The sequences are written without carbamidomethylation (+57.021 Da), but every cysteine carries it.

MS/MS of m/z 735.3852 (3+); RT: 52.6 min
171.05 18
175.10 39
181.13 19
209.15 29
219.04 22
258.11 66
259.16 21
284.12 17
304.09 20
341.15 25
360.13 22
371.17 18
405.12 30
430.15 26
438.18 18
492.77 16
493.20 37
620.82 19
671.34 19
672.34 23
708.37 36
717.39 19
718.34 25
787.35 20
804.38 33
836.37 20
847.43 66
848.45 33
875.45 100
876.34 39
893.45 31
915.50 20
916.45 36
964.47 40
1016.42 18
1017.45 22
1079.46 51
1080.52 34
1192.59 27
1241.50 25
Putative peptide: YRNIGISAHIDAGKTTTTER
P(correct): 99%
Precursor mass error: -0.4 ppm | Bond coverage: 12 of 19 | Species: Escherichia coli
Identified fragments:
- y1, 175.10
- y2, 304.09
- y3, 405.12
- b11^2, 620.82
- y6, 708.37
- b6, 717.39
- b7-17, 787.35
- b7, 804.38
- y7, 836.37
- a8, 847.43
- b8, 875.45
- b8 13C, 876.34
- y8, 893.45
- y9, 964.47
- y10, 1079.46
- y10 13C, 1080.52
- y11, 1192.59

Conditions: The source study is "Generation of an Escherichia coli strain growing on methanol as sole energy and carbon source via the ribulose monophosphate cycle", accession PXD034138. Species of origin: Escherichia coli. The sample: material: cells. Proteins were digested with trypsin. Data were collected on Orbitrap Fusion Lumos. Fragment tolerance: 0.5 m/z.